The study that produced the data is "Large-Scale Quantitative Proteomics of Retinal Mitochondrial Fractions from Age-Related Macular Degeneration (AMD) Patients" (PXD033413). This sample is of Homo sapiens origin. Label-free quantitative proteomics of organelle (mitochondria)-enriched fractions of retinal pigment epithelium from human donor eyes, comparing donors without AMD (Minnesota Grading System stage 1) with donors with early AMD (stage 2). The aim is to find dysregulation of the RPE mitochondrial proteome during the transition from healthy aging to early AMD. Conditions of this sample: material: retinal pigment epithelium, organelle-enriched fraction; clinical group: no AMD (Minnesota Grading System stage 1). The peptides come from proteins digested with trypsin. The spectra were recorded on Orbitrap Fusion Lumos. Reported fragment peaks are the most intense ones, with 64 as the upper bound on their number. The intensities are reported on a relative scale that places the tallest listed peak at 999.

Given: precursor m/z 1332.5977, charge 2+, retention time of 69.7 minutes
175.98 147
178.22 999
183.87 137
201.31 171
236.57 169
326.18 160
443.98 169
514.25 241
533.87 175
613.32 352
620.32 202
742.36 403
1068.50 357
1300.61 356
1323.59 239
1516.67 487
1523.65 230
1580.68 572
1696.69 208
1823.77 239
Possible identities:
1. ELAAEVEVQDGPNEDGEMFM[+15.9949]RPGK 0.45
2. ELAAEVEVQDGPNEDGEM[+15.9949]FMRPGK 0.40
These differ only in where the modification sits.
Neutral mass: 2663.181 Da
What each peak is, assuming the first:
175.98 147 n/a
178.22 999 n/a
183.87 137 n/a
201.31 171 n/a
236.57 169 n/a
326.18 160 n/a
443.98 169 n/a
514.25 241 b5
533.87 175 n/a
613.32 352 b6
620.32 202 n/a
742.36 403 b7
1068.50 357 y9
1300.61 356 precursor-CH4SO 2+
1323.59 239 precursor-H2O 2+
1516.67 487 n/a
1523.65 230 y13
1580.68 572 y14
1696.69 208 n/a
1823.77 239 y16